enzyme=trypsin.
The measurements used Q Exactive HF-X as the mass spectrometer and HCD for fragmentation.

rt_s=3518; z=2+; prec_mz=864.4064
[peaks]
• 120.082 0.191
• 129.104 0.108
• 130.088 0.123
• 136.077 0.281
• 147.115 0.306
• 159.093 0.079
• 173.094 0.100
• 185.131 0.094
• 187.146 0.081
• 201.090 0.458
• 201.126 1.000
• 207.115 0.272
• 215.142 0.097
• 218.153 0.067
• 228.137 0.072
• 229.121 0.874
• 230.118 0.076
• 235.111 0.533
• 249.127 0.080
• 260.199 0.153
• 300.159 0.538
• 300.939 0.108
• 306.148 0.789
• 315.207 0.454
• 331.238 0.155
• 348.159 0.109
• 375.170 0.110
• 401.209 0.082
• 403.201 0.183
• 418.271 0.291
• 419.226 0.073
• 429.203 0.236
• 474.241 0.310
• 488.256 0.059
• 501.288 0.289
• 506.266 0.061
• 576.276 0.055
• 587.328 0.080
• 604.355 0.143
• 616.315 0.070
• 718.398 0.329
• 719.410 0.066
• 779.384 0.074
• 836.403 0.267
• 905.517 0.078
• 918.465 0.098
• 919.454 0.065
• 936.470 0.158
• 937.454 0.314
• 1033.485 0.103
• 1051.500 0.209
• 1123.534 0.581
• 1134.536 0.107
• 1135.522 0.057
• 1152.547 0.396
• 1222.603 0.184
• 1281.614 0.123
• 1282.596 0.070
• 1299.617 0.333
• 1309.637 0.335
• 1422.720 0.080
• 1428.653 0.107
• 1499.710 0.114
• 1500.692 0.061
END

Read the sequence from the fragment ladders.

With a charge of 2+, the precursor at m/z 864.4064 amounts to 1726.798 Da as a neutral molecule.

y series, read from the C-terminus, starting from water plus a proton (19.018):
y1 147.115: +128.097 = K
y2 260.199: +113.084 = L/I
y3 331.238: +71.039 = A
y4 418.271: +87.033 = S
y5 604.355: +186.084 = W
y6 718.398: +114.043 = N
y ion 936.470: +218.072 = tentatively A + M(+15.99), or M + S, order unknown
y ion 1051.500: +115.030 = D
y ion 1152.547: +101.047 = T
y ion 1299.617: +147.070 = F
y ion 1428.653: +129.036 = E
From: last y ion; to: whole peptide (MH+); difference: 299.15 = tentatively L/I + W, order unknown

We read the b series from the N-terminus, starting from a proton (1.007):
b2 229.121: +228.114 = tentatively D + L/I, or E + V, order unknown
b3 300.159: +71.038 = A
b4 429.203: +129.044 = E
b5 576.276: +147.073 = F

These steps get as far as [gap 228.114]AEFTD[gap 218.072]NWSALK, leaving the gaps open. L stands for leucine or isoleucine, which have the same mass.

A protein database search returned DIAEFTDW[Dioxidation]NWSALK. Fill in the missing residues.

228.114 = DI (calculated 228.111)
218.072 = W[Dioxidation] (calculated 218.069)
Calculated mass 1726.784 Da; observed 1726.798 Da.

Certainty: 90%
Fragment annotation: F immonium = 120.082; y1-H2O = 129.104; y1-NH3 = 130.088; y1 = 147.115; W immonium = 159.093; int. AE-CO = 173.094; int. IA = 185.131; int. AE = 201.090; a2 = 201.126; b2 = 229.121; int. FT = 249.127; y2 = 260.199; b3 = 300.159; y3 = 331.238; int. AEF = 348.159; a4 = 401.209; y4 = 418.271; b4 = 429.203; b5 = 576.276; y5-NH3 = 587.328; y5 = 604.355; y6 = 718.398; y7-H2O = 918.465; y7 = 936.470; y8-H2O = 1033.485; y8 = 1051.500; y9-H2O = 1134.536; y9-NH3 = 1135.522; y9 = 1152.547; y10-H2O = 1281.614; y10-NH3 = 1282.596; y10 = 1299.617; y11 = 1428.653; y12 = 1499.710